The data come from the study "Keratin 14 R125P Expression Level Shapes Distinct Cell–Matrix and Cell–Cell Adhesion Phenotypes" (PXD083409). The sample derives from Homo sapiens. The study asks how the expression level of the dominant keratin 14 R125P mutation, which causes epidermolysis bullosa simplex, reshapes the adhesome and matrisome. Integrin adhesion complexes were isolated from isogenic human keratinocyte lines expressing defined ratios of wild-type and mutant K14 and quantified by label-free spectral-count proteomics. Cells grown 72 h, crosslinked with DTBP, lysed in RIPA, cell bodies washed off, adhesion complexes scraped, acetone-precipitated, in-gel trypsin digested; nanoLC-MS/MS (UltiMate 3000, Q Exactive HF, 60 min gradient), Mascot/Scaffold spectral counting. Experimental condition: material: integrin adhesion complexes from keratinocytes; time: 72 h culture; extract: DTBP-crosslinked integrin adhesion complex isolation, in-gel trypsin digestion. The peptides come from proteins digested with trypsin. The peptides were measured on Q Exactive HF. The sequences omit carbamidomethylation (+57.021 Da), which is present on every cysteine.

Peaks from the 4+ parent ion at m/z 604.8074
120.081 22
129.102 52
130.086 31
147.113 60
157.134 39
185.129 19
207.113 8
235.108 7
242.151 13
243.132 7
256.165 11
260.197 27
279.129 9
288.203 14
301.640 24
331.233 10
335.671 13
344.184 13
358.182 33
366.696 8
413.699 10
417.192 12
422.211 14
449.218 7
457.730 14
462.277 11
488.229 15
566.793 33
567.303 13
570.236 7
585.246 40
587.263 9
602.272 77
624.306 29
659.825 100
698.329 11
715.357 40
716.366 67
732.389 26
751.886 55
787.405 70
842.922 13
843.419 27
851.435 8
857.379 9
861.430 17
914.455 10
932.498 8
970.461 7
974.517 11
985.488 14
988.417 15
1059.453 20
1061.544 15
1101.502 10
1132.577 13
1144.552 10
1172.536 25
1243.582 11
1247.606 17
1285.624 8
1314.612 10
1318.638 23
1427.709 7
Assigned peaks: {"y1 +K": 147.11, "y2 +L": 260.20, "y3 +A": 331.23, "y4 +M": 462.28, "y8": 932.50, "y9 +E": 1061.54, "y10 +A": 1132.58, "y10^2": 566.79, "y11 +D": 1247.61, "y11^2": 624.31, "y12 +A": 1318.64, "y12^2": 659.83, "y13^2 +I": 716.37, "y14^2 +A": 751.89, "y15^2 +A": 787.41, "y16^2 +Q": 851.44, "y21^2": 1144.55, "b3 +KQC": 417.19, "b4 +A": 488.23, "b5 +N": 602.27, "b5^2": 301.64, "b6 +L": 715.36, "b6^2": 358.18, "b7 +Q": 843.42, "b7^2": 422.21, "b8 +A": 914.46, "b8^2": 457.73, "b9 +A": 985.49, "y1-18": 129.10, "y1-17": 130.09, "y16-17^2": 842.92, "b2-18^2": 120.08, "b5-17": 585.25, "b6-17": 698.33, "b7-17^2": 413.70, "b8-17^2": 449.22, "int(AI-28)": 157.13, "int(AI)": 185.13, "int(LQ)": 242.15, "int(AAI)": 256.17}
Candidate sequences:
1. KQCANLQAAIADAEQRGEMALK, 0.99
Mods: only the fixed ones
Chemical formula: C99H170N32O34S2
Backbone bonds with an ion: 17 of 21